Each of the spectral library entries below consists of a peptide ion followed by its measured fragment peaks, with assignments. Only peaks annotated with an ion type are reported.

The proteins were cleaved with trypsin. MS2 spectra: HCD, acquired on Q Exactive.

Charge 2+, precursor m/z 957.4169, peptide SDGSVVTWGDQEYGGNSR
136.075	4	imm Y
175.119	7	y1
203.066	5	b2
226.119	6	internal GSV-H2O
244.129	5	internal GSV
260.087	8	b3
262.150	4	y2
329.109	24	b4-H2O
343.198	5	internal GSVV
347.119	11	b4
418.194	11	a5
428.177	35	b5-H2O
433.213	4	y4
446.188	22	b5
490.239	17	y5
517.261	8	a6
527.245	14	b6-H2O
545.255	12	b6
628.290	11	b7-H2O
646.304	8	b7
653.299	18	y6
685.297	4	y12 2+
782.343	10	y7
814.369	8	b8-H2O
832.379	4	b8
910.398	21	y8
1025.426	13	y9
1082.448	90	y10
1268.527	65	y11
1369.576	100	y12
1468.644	48	y13
1567.720	5	y14
Est. probability: 99%